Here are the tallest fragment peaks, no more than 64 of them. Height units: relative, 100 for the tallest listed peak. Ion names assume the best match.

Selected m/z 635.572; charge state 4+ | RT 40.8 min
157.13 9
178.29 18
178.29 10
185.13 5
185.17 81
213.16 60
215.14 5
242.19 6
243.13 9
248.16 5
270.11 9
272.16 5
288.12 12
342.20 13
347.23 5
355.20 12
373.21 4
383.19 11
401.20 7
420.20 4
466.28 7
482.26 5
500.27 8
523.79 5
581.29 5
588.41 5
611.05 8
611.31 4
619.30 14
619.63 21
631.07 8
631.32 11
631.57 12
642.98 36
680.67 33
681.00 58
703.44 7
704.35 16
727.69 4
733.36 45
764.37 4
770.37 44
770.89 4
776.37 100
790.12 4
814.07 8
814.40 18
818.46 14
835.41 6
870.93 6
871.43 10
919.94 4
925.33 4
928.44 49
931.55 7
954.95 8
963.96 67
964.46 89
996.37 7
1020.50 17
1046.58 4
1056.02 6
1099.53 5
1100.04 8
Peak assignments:
internal AI-CO 157.13
internal AI 185.13
a2 185.17
b2 213.16
internal LE-CO 215.14
internal LK 242.19
internal LE 243.13
y2 248.16
internal ESA-H2O 270.11
internal SAI 272.16
internal ESA 288.12
b3 342.20
y3 347.23
y10^3+ 373.21
internal LESA 401.20
y8^2+ 466.28
b5-H2O 482.26
b5 500.27
y9^2+ 523.79
y5 588.41
y17^3+ 619.30
y17^3+ isotope 619.63
parent-H2O^4+ 631.07
parent-NH3^4+ 631.32
parent-NH3^4+ isotope 631.57
y18^3+ 642.98
y19^3+ 680.67
y19^3+ isotope 681.00
y6 703.44
y20^3+ 704.35
y21^3+ 733.36
y14^2+ 770.89
y22^3+ 776.37
y23^3+ 814.07
y23^3+ isotope 814.40
y7 818.46
y15^2+ 835.41
y16^2+ 870.93
y16^2+ isotope 871.43
y17-NH3^2+ 919.94
y17^2+ 928.44
y8 931.55
y18-H2O^2+ 954.95
y18^2+ 963.96
y18^2+ isotope 964.46
y19^2+ 1020.50
y9 1046.58
y20^2+ 1056.02
y21^2+ 1099.53
y21^2+ isotope 1100.04
Match: VLESAIAN[Deamidated]AEHNDGADIDDLKVTK
How sure: very likely, 95%
Chemical formula: C107H175N29O42
Intensity explained: 87%
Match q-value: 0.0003
From protein: Large ribosomal subunit protein uL22 (rplV, P61177)
Protein positions: 50-73
Order taken from the database: H11-G14, L20-K21, T23-K24

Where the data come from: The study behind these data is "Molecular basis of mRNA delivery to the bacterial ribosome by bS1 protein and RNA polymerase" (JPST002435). The biological material was derived from Escherichia coli. The sample: fraction: peptide SEC fraction 7. The protease here was trypsin. The mass spectrometer used was Orbitrap Fusion Lumos, with HCD as the fragmentation method.